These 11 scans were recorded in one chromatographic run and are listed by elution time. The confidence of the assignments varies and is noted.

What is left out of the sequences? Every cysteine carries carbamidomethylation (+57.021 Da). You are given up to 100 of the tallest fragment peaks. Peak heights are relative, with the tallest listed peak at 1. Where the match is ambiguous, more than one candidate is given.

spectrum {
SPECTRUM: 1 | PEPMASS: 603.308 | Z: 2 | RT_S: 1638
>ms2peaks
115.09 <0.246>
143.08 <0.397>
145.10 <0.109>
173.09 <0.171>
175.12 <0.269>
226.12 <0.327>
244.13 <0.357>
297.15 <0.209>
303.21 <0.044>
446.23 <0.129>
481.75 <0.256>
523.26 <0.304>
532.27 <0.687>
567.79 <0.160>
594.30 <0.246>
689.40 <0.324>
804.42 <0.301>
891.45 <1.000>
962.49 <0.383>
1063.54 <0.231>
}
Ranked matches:
  AATASDSEAVKR (confidence 99%)
Theoretical neutral mass: 1204.6048 Da
Share of listed intensity explained: 100%
Peak labels:
- 115.09: a2
- 143.08: b2
- 145.10: int. AT-CO
- 173.09: int. AT
- 175.12: y1
- 226.12: b3-H2O
- 244.13: b3
- 297.15: b4-H2O
- 303.21: y2
- 446.23: y8++
- 481.75: y9++
- 523.26: y10-H2O++
- 532.27: y10++
- 567.79: y11++
- 594.30: precursor-H2O++
- 689.40: y6
- 804.42: y7
- 891.45: y8
- 962.49: y9
- 1063.54: y10

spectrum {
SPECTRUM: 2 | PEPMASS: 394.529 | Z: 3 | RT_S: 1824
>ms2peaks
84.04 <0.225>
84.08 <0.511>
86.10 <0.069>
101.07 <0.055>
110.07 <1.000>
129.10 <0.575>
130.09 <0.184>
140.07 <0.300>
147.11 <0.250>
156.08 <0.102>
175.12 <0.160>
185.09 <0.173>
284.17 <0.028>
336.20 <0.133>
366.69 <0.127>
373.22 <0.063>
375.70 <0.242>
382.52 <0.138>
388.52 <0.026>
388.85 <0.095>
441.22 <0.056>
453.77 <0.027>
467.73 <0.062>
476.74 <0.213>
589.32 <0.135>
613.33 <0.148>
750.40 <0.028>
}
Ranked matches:
  QTAMHSELHK (confidence 99%)
Theoretical neutral mass: 1180.5659 Da
Share of listed intensity explained: 75%
Peak labels:
- 84.04: immonium E-H2O
- 84.08: immonium K-NH3
- 86.10: immonium L/I
- 101.07: a1
- 110.07: immonium H
- 129.10: y1-H2O
- 130.09: y1-NH3
- 147.11: y1
- 284.17: y2
- 366.69: y6-H2O++
- 375.70: y6++
- 388.52: precursor-H2O+++
- 388.85: precursor-NH3+++
- 441.22: y7++
- 467.73: y8-H2O++
- 476.74: y8++
- 613.33: y5

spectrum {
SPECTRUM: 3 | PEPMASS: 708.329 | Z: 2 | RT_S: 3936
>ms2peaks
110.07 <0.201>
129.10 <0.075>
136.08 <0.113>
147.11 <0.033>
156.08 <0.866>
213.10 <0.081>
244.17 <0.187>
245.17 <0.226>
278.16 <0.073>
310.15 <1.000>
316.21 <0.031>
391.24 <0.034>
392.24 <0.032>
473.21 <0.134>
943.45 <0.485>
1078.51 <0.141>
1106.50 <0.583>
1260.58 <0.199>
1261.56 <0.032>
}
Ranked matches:
  SGRDEVVAEYPGH (confidence 90%)
Theoretical neutral mass: 1414.6477 Da
Share of listed intensity explained: 84%
Peak labels:
- 110.07: immonium H
- 136.08: immonium Y
- 156.08: y1
- 213.10: y2
- 310.15: y3
- 473.21: y4
- 943.45: b9
- 1078.51: a10
- 1106.50: b10
- 1260.58: b12

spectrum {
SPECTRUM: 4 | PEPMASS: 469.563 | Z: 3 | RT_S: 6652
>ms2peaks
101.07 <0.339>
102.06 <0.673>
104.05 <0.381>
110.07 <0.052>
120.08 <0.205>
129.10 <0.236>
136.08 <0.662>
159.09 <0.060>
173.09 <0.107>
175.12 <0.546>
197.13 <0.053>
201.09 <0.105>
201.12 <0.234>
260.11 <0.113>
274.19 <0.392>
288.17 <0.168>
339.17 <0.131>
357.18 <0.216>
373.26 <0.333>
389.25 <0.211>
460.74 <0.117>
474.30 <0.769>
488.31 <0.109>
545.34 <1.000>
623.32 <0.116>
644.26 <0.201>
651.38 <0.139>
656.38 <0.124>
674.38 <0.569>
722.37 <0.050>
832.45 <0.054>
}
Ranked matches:
  QMSPMSAEATVVR (confidence 99%)
Theoretical neutral mass: 1405.6694 Da
Share of listed intensity explained: 70%
Peak labels:
- 101.07: a1
- 102.06: immonium E
- 104.05: immonium M
- 173.09: int. AT
- 175.12: y1
- 201.09: int. AE
- 201.12: int. TV
- 260.11: b2
- 274.19: y2
- 373.26: y3
- 474.30: y4
- 545.34: y5
- 644.26: b6-H2O
- 656.38: y6-H2O
- 674.38: y6
- 832.45: y8

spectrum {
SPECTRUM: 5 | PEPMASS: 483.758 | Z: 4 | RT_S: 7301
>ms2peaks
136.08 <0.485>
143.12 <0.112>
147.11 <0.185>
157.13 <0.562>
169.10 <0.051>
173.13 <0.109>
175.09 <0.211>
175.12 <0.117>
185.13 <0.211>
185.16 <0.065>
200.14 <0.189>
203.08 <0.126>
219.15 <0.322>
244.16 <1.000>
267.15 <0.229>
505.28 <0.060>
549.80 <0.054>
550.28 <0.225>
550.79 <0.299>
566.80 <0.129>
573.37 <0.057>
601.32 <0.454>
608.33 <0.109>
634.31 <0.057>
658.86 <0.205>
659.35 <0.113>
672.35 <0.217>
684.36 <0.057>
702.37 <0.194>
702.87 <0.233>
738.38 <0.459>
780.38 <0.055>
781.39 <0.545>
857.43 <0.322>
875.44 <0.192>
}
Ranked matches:
  MAVNLSTVQLHHSELPR (confidence 99%)
Theoretical neutral mass: 1931.0047 Da
Share of listed intensity explained: 36%
Peak labels:
- 175.09: a2
- 175.12: y1
- 203.08: b2
- 549.80: y9-H2O++
- 550.28: y9-NH3++
- 601.32: y5
- 608.33: y10++
- 658.86: y11++
- 702.37: y12++
- 702.87: y12++ isotope
- 738.38: y6
- 857.43: y7-H2O
- 875.44: y7

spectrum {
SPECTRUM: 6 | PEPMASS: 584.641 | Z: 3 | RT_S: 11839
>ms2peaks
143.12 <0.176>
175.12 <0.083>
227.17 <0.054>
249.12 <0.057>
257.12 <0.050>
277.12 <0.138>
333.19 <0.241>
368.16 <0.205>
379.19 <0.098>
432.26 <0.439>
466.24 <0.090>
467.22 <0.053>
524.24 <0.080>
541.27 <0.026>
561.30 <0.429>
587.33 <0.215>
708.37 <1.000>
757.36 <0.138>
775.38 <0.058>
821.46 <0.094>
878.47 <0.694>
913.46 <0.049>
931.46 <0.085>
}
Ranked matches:
  QQQVGFSVGIFEVGTR (confidence 99%)
Theoretical neutral mass: 1750.9002 Da
Share of listed intensity explained: 86%
Peak labels:
- 175.12: y1
- 249.12: int. FE-CO
- 257.12: b2
- 277.12: int. FE
- 333.19: y3
- 368.16: b3-NH3
- 432.26: y4
- 466.24: b4-H2O
- 467.22: b4-NH3
- 524.24: b5-NH3
- 541.27: b5
- 561.30: y5
- 708.37: y6
- 757.36: b7-H2O
- 775.38: b7
- 878.47: y8
- 913.46: b9-H2O
- 931.46: b9

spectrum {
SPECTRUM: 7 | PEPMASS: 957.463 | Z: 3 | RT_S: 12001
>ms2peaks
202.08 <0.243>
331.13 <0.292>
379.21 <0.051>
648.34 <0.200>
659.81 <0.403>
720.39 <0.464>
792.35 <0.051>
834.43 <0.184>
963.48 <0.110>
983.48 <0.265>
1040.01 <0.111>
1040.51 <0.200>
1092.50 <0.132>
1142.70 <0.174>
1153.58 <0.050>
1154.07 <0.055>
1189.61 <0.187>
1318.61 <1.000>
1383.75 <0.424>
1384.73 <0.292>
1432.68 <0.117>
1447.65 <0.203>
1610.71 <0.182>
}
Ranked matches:
  SNEYANLIGGKLYEPEEENPMLGFR (confidence 99%)
Theoretical neutral mass: 2869.3593 Da
Share of listed intensity explained: 69%
Peak labels:
- 202.08: b2
- 331.13: b3
- 379.21: y3
- 659.81: y11++
- 720.39: y6
- 792.35: b7
- 834.43: y7
- 963.48: y8
- 983.48: y17++
- 1040.01: y18++
- 1092.50: y9
- 1153.58: y20++
- 1318.61: y11
- 1447.65: y12
- 1610.71: y13

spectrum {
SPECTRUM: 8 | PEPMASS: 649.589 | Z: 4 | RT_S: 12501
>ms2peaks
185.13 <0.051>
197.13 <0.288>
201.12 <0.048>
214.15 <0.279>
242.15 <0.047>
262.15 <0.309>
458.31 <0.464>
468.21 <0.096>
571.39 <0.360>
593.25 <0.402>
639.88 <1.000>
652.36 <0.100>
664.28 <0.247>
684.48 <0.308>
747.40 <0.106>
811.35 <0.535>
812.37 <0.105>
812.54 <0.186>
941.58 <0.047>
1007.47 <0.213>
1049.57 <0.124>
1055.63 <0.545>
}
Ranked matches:
  ISDTVLKVGDQFTALPVFATDDSR (confidence 90%)
Theoretical neutral mass: 2594.3228 Da
Share of listed intensity explained: 26%
Peak labels:
- 201.12: b2
- 262.15: y2
- 593.25: y5
- 811.35: y7
- 1007.47: y9

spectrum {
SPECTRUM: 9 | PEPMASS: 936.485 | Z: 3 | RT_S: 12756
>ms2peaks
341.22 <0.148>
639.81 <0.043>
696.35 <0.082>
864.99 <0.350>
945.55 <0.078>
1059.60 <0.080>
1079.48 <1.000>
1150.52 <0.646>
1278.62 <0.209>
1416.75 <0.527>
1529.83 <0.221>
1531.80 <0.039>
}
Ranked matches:
  RISITFGGINLEDIKAPECFEIER (confidence 90%)
Theoretical neutral mass: 2806.4324 Da
Share of listed intensity explained: 99%
Peak labels:
- 341.22: int. INL
- 639.81: y10++
- 696.35: y11++
- 864.99: b16++
- 945.55: b9
- 1059.60: b10
- 1079.48: y8
- 1150.52: y9
- 1278.62: y10
- 1416.75: b13
- 1529.83: b14

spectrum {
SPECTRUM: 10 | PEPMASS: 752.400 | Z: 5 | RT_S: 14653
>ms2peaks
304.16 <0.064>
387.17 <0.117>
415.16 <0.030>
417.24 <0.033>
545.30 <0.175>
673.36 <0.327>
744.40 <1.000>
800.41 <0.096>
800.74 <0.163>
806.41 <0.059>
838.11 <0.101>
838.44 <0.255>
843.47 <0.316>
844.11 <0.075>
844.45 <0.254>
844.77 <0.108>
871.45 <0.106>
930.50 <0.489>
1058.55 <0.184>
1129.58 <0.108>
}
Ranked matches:
  QMGVPVHINIEEIRKPELDAM[Oxidation]LVAQSVAQQLER (confidence 60%)
  QM[Oxidation]GVPVHINIEEIRKPELDAMLVAQSVAQQLER (confidence 30%)
The peaks do not settle the modification site.
Peak labels for the leading candidate:
- 304.16: y2
- 417.24: y3
- 545.30: y4
- 673.36: y5
- 744.40: y6
- 800.41: b14-NH3++
- 806.41: b21+++
- 843.47: y7
- 844.11: b22+++
- 844.45: b8-H2O
- 930.50: y8
- 1058.55: y9
- 1129.58: y10

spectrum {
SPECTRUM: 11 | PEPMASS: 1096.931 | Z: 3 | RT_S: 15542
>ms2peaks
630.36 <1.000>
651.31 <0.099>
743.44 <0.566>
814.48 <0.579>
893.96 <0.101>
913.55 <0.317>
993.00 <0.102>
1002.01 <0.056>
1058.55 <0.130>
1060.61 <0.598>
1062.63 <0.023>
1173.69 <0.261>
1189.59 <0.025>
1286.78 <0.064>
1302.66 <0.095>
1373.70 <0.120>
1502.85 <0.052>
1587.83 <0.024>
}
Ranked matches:
  LHDGVEPVNDLLATLQASELIFVALPSSALR (confidence 90%)
Theoretical neutral mass: 3287.7765 Da
Share of listed intensity explained: 99%
Peak labels:
- 630.36: y6
- 651.31: b6
- 743.44: y7
- 814.48: y8
- 893.96: b17++
- 913.55: y9
- 993.00: b19-H2O++
- 1002.01: b19++
- 1058.55: b20++
- 1060.61: y10
- 1173.69: y11
- 1189.59: b11
- 1286.78: y12
- 1302.66: b12
- 1373.70: b13
- 1502.85: y14
- 1587.83: b15

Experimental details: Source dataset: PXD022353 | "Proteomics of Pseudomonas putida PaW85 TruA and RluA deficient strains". Organism(s): Pseudomonas putida KT2440. Conditions of this sample: strain: PaW85 (KT2440 isogenic); material: whole cells; genotype: wild type; medium: M9 glucose + casamino acids; time: mid-log phase. For digestion, trypsin was used. Recorded on LTQ Orbitrap XL.